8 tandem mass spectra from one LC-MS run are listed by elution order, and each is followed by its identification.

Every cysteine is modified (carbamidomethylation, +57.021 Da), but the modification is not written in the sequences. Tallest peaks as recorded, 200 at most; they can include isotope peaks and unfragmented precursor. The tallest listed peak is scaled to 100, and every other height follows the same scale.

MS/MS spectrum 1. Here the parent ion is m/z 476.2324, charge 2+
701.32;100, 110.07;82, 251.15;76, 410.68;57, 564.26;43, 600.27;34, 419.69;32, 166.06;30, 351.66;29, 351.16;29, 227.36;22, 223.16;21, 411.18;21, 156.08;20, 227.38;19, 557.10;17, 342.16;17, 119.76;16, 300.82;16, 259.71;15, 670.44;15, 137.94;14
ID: LHTCQRH [almost certain, 98%]
Calculated monoisotopic mass: 950.4505 Da
Precursor error: -0.2 ppm
Bond coverage: 4 of 6
Protein: Dickkopf-related protein 1 (DKK1, O94907)
Neutral mass: 950.450 Da
Ions assigned: y5 (701.32), Imm-H (110.07), b2 (251.15), y6-H2O²⁺ (410.68), y4 (600.27), y6²⁺ (419.69), y5²⁺ (351.16), a2 (223.16), y6-H2O²⁺ 13C (411.18), y1 (156.08), y5-H2O²⁺ (342.16)

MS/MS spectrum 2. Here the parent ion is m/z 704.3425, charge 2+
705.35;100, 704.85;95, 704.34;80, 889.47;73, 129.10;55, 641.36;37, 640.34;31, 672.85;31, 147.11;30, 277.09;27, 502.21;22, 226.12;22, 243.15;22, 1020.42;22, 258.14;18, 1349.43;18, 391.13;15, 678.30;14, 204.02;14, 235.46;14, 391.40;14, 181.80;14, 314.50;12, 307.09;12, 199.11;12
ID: M[Oxidation]ENKPTSSELQK [highly likely, 90%]
Calculated monoisotopic mass: 1406.6711 Da
Precursor error: -0.5 ppm
Bond coverage: 5 of 11
Protein: Peptidyl-glycine alpha-amidating monooxygenase (PAM, P19021)
Neutral mass: 1406.670 Da
Ions assigned: precursor²⁺ 13C2 (705.35), precursor²⁺ 13C (704.85), precursor²⁺ (704.34), y8 (889.47), y1-H2O (129.10), y1 (147.11), b2 (277.09), b9-NH3²⁺ (502.21), b9 (1020.42), y2-NH3 (258.14), b3 (391.13)

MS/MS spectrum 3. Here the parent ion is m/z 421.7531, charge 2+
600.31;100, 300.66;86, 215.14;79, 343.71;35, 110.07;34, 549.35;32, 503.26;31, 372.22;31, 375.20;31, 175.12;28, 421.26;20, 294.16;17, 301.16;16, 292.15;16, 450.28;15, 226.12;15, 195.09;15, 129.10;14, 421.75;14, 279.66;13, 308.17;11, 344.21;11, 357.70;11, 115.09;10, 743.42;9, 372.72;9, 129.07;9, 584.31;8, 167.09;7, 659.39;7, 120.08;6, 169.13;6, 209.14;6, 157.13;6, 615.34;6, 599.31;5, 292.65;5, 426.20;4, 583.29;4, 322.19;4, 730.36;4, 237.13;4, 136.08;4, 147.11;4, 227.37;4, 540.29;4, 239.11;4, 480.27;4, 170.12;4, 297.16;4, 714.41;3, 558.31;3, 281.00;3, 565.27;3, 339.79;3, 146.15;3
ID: VGHVFRK [almost certain, 99%]
Calculated monoisotopic mass: 841.4923 Da
Precursor error: -0.7 ppm
Bond coverage: 6 of 6
Neutral mass: 841.492 Da
Ions assigned: y5²⁺ (343.71), Imm-H (110.07), y4 (549.35), y6²⁺ (372.22), b3 (294.16), y3 (450.28), a2 (129.10), precursor²⁺ (421.75), y5²⁺ 13C (344.21), y6 (743.42), y6²⁺ 13C (372.72), Imm-F (120.08), y1 (147.11), b5 (540.29)

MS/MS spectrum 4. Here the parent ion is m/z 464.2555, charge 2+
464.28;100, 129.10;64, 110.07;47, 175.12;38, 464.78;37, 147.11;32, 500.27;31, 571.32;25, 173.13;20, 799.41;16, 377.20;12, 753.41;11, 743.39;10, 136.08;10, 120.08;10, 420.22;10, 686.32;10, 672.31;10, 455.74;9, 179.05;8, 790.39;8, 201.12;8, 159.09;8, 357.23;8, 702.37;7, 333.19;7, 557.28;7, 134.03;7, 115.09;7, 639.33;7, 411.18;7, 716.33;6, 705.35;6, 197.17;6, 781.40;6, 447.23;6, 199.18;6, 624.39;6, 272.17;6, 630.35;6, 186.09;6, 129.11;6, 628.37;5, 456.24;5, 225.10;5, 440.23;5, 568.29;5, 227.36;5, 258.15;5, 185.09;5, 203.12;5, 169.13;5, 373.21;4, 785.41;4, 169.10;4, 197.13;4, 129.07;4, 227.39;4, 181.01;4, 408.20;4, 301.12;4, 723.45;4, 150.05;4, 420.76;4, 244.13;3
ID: KLEHSWK [almost certain, 99%]
Calculated monoisotopic mass: 926.4974 Da
Precursor error: -1.0 ppm
Bond coverage: 6 of 6
Neutral mass: 926.496 Da
Ions assigned: y1-H2O (129.10), Imm-H (110.07), y1 (147.11), y6 (799.41), y3 (420.22), y5 (686.32), precursor-NH3²⁺ (455.74), Imm-W (159.09), y2 (333.19), y4 (557.28), b6 (781.40), precursor-NH3²⁺ 13C (456.24)

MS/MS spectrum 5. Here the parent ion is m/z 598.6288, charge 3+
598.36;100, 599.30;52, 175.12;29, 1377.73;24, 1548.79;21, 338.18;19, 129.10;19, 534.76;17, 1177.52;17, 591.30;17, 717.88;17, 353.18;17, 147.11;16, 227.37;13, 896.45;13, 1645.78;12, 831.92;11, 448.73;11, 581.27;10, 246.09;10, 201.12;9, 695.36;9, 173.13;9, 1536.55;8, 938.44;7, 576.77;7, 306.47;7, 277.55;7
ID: MNNGPVLGHEEEVGRR [highly likely, 90%]
Calculated monoisotopic mass: 1792.8639 Da
Precursor error: +0.4 ppm
Bond coverage: 7 of 15
Protein: Type 2 lactosamine alpha-2,3-sialyltransferase (ST3GAL6, Q9Y274)
Neutral mass: 1792.865 Da
Ions assigned: y1 (175.12), y12 (1377.73), y14 (1548.79), y9²⁺ (534.76), y10²⁺ (591.30), y13²⁺ (717.88), y15²⁺ (831.92), b2 (246.09)

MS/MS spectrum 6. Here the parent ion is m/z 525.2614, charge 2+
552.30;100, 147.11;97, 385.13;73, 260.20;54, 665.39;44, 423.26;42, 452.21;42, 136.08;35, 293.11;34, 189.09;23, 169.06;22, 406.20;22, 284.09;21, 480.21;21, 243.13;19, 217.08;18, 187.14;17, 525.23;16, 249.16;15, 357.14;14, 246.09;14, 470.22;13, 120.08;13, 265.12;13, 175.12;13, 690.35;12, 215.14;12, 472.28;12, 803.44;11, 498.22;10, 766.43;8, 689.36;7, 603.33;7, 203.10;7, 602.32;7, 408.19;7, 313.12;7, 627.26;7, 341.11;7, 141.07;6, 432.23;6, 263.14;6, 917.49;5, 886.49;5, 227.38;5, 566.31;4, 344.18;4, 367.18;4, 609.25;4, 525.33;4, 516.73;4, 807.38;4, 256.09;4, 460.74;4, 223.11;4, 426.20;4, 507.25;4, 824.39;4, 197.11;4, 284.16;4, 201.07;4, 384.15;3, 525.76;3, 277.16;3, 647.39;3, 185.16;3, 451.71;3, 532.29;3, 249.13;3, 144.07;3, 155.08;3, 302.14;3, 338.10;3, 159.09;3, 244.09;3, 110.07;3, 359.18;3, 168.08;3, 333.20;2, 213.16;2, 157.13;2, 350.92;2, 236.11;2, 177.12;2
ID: [Gln->pyro-Glu]-QGDTIEYLK [almost certain, 99%]
Calculated monoisotopic mass: 1048.5077 Da
Precursor error: +0.5 ppm
Bond coverage: 7 of 8
Protein: Transmembrane protein 192 (TMEM192, Q8IY95)
Neutral mass: 1048.508 Da
Ions assigned: y4 (552.30), y1 (147.11), b4 (385.13), y2 (260.20), y5 (665.39), y3 (423.26), Imm-Y (136.08), internal-EY (293.11), internal-DT-CO (189.09), b2 (169.06), internal-IEY (406.20), b3 (284.09), b5-H2O (480.21), internal-IE (243.13), internal-DT (217.08), internal-TI-CO (187.14), internal-YL-CO (249.16), a4 (357.14), a5 (470.22), internal-EY-CO (265.12), internal-TI (215.14), b5 (498.22), y6 (766.43), b6 (627.26), a2 (141.07), y7-H2O²⁺ (432.23), internal-TIE (344.18), b6-H2O (609.25), a3 (256.09), y8-H2O²⁺ (460.74), internal-TIEY (507.25), internal-YL (277.16), y5²⁺ (333.20)

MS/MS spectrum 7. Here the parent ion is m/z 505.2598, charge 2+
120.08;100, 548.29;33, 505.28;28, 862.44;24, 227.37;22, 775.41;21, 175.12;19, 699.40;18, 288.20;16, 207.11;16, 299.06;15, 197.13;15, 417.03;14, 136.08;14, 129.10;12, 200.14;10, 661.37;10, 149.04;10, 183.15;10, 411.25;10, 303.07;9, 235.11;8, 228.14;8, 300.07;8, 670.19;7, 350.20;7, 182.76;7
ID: FSNIMEIR [almost certain, 99%]
Calculated monoisotopic mass: 1008.5063 Da
Precursor error: -1.2 ppm
Bond coverage: 6 of 7
Protein: Solute carrier family 35 member F5 (SLC35F5, Q8WV83)
Neutral mass: 1008.505 Da
Ions assigned: Imm-F (120.08), y4 (548.29), y7 (862.44), y6 (775.41), y1 (175.12), y2 (288.20), a2 (207.11), internal-NI-CO (200.14), y5 (661.37), b2 (235.11), internal-NI (228.14)

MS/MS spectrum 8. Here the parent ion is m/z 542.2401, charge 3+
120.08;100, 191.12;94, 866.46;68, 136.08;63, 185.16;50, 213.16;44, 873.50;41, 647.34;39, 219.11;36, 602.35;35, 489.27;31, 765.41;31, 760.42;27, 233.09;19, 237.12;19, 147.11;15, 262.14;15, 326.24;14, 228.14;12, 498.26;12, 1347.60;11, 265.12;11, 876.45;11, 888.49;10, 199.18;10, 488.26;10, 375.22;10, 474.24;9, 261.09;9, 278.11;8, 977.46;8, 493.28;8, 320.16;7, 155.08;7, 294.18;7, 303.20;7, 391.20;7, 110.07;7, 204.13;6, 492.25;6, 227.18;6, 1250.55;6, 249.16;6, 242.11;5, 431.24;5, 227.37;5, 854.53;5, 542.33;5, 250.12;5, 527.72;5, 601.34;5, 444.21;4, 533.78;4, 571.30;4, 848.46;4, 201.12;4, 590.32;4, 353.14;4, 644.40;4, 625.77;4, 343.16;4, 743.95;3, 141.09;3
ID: YNPGSESECIGHFK [almost certain, 99%]
Calculated monoisotopic mass: 1623.6988 Da
Precursor error: -0.2 ppm
Bond coverage: 8 of 13
Protein: DnaJ homolog subfamily C member 13 (DNAJC13, O75165)
Neutral mass: 1623.698 Da
Ions assigned: Imm-F (120.08), Imm-Y (136.08), y1 (147.11), y12 (1347.60), y4 (488.26), b2-NH3 (261.09), b2 (278.11), y8 (977.46), y2 (294.18), Imm-H (110.07), y11 (1250.55), internal-PGS (242.11), y3 (431.24), a2 (250.12), y5 (601.34), y11²⁺ (625.77)
Another precursor seems to contribute: AFTYINLDK/2 at m/z 542.79, with b2 (219.11), y2 (262.14), b3 (320.16), y3 (375.22), y4 (489.27), y5 (602.35), y6 (765.41), y7 (866.46)

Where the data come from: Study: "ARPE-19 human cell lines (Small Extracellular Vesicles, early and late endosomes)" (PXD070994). Source organism: Homo sapiens. Digestion protease: trypsin. The mass spectrometer used for acquisition was Q Exactive HF.